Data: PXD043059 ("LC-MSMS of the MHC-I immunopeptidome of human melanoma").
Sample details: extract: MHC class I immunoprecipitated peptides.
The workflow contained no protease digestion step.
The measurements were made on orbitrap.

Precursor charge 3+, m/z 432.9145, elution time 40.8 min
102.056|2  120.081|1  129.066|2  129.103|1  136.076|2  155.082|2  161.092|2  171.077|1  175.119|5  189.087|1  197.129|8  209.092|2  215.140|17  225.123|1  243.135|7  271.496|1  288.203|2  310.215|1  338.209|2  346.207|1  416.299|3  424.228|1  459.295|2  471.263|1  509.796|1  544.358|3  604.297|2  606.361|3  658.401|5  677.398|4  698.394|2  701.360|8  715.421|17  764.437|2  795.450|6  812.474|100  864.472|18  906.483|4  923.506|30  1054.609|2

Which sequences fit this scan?
  EIIEPGNQKLR: very high, 99%

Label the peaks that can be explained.
175.12 y1 +R, 288.20 y2 +L, 416.30 y3 +K, 544.36 y4 +Q, 658.40 y5 +N, 715.42 y6 +G, 812.47 y7 +P, 471.26 y8 2+ +E, 1054.61 y9 +I, 243.14 b2 +EI, 698.39 y6-NH3, 795.45 y7-NH3, 923.51 y8-H2O, 225.12 b2-H2O, 338.21 b3-H2O, 102.06 a1, 215.14 a2, 155.08 int. PG

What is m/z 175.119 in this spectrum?
m/z 175.119 is labelled y1, which refers to the last residue (R), charge 1+.

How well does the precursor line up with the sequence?
The calculated m/z comes out at 432.9139, for an error of +1.5 ppm.

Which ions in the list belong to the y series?
y1, y2, y3, y4, y5, y6, y7, y8 and y9.